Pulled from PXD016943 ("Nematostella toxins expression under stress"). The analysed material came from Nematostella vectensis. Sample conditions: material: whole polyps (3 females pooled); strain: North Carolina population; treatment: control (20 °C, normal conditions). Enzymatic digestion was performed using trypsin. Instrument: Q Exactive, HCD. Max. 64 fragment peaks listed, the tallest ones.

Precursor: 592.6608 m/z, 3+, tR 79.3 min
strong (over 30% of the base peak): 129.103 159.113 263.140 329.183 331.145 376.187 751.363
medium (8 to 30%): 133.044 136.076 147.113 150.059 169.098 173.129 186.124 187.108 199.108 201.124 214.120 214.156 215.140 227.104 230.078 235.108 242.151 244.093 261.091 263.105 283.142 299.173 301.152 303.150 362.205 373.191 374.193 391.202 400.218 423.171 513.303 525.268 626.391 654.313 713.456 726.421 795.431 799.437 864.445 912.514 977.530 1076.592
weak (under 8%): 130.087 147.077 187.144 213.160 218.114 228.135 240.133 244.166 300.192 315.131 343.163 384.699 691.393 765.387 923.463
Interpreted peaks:
129.103: y1-H2O
130.087: y1-NH3
136.076: imm Y
147.113: y1
159.113: a2
169.098: b2-H2O
186.124: VN-CO internal
187.108: b2
199.108: PE-CO internal
213.160: VL internal
214.120: VN internal
227.104: PE internal
263.140: y5 2+
283.142: b3-H2O
301.152: b3
362.205: y4
376.187: y7 2+
400.218: b4
513.303: b10 2+
525.268: y5
654.313: y6
751.363: y7
795.431: y15 2+
799.437: b8
864.445: y8
912.514: b9
977.530: y9
1076.592: y10
Possible peptides:
  SVNVGDKVLLPEYGGTK | almost certain, 99%
Elemental formula: C79H130N20O26; Error: +7.9 ppm; Explained intensity: 61%; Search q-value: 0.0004; Protein match: 10 kDa heat shock protein, mitochondrial (NEMVEDRAFT_v1g178050, A7RHS8); Measured neutral mass: 1774.961 Da; Cleavage: one end was not made by the enzyme